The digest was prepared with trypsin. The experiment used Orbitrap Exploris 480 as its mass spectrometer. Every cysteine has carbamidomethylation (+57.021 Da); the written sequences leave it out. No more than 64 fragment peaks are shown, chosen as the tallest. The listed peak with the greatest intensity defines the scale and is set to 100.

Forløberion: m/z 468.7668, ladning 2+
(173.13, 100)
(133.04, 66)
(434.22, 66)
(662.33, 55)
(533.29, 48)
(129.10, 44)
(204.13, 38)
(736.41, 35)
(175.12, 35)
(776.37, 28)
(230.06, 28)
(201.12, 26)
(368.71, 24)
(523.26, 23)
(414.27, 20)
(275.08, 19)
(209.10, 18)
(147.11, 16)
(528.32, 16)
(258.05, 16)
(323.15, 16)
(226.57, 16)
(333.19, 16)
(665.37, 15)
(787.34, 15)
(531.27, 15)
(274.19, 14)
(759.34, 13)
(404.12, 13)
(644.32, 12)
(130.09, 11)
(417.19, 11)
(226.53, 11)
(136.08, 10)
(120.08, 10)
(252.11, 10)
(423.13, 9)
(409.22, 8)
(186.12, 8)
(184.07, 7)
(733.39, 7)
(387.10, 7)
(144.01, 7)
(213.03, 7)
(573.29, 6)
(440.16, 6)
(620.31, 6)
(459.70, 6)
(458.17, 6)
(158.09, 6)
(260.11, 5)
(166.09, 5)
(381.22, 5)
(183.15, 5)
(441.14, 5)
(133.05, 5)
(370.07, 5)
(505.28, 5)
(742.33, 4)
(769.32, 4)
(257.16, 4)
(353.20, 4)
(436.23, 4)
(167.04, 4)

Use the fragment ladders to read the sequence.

The precursor at m/z 468.7668, charge 2+, has a neutral mass of 935.519 Da.

The y series goes from the C-terminus, and its starting value is water plus a proton (19.018):
y1 147.11: +128.09 = K
y2 204.13: +57.02 = G
y4 414.27: +210.14 = possibly L/I + P (order not shown)
y5 528.32: +114.05 = N
y6 665.37: +137.05 = H
y7 736.41: +71.04 = A
From the final y ion to the full peptide (MH+): 200.12 = possibly L/I + S, or T + V (order not shown)

b series, reading in from the N-terminus, initial value a proton (1.007):
b2 201.12: +200.11 = possibly L/I + S, or T + V (order not shown)
b4 409.22: +208.10 = possibly A + H (order not shown)
b5 523.26: +114.04 = N
b6 620.31: +97.05 = P
b7 733.39: +113.08 = L/I
From the end of the b ladder to the whole peptide (MH+, less water): 185.13 = possibly G + K (order not shown)

What the steps support is [200.11]AHNPLGK; they leave the rest open. I and L are not distinguished.

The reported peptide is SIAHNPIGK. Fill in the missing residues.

200.11: SI, 200.116 by calculation
Calculated mass 935.519 Da; observed 935.519 Da.

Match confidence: 0.99
Explained peaks: 147.11 [y1], 204.13 [y2], 414.27 [y4], 528.32 [y5], 665.37 [y6], 333.19 [y6 2+], 736.41 [y7], 368.71 [y7 2+], 201.12 [b2], 409.22 [b4], 523.26 [b5], 620.31 [b6], 733.39 [b7], 129.10 [y1-H2O], 130.09 [y1-NH3], 186.12 [y2-H2O], 173.13 [a2], 381.22 [a4], 323.15 [internal AHN], 436.23 [internal IAHN]